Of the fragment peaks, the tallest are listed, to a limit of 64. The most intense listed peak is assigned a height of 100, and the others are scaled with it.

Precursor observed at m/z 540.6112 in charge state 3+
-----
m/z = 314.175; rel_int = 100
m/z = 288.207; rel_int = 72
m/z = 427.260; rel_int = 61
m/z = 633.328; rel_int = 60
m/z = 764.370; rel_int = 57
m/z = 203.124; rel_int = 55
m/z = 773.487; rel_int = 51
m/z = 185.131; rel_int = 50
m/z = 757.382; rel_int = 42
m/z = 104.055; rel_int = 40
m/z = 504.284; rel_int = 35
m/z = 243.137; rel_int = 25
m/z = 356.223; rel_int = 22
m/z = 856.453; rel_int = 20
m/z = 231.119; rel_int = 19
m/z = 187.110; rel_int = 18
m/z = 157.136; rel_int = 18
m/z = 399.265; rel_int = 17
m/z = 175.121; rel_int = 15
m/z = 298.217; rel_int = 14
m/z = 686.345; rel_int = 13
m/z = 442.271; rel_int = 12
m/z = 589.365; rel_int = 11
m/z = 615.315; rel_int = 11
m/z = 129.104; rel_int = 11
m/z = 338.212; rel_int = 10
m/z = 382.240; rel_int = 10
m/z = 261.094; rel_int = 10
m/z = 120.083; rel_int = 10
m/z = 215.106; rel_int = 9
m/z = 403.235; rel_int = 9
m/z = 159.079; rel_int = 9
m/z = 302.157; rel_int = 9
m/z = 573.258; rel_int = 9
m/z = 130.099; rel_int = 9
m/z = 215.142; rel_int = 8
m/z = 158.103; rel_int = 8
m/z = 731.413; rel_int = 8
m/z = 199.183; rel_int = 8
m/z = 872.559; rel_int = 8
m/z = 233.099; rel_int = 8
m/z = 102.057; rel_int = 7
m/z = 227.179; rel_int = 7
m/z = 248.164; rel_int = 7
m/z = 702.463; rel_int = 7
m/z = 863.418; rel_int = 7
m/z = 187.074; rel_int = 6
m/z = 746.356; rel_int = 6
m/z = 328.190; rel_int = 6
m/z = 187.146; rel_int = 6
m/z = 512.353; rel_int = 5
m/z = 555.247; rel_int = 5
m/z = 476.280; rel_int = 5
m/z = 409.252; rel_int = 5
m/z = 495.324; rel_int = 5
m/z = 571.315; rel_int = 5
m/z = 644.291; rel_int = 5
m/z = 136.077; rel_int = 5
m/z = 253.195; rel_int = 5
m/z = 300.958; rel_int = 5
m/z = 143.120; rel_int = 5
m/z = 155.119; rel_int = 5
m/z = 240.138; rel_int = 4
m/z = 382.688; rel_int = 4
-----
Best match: DAEKELAVMETDLR
How sure: 99%
Mods: none | Calculated monoisotopic mass: 1618.7872 Da | Precursor error: +15.1 ppm | Intensity explained: 49% | Bond coverage: 10 of 13 | Precursor neutral mass: 1618.812 Da
Assignments:
102.057: immonium E
104.055: immonium M
159.079: a2
175.121: y1
187.074: b2
288.207: y2
302.157: AVM internal
314.175: ELA internal
382.688: y6++
403.235: y3
442.271: KELA internal
504.284: y4
555.247: b5-H2O
573.258: b5
615.315: y5-H2O
633.328: y5
686.345: b6
746.356: y6-H2O
757.382: b7
764.370: y6
856.453: b8

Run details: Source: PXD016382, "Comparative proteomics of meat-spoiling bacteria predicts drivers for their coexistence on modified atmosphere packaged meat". Sample details: material: bacterial cells; medium: meat simulation medium; time: exponential growth phase. The peptides come from proteins digested with trypsin. The spectra come from Q Exactive HF-X, and fragmentation was by HCD.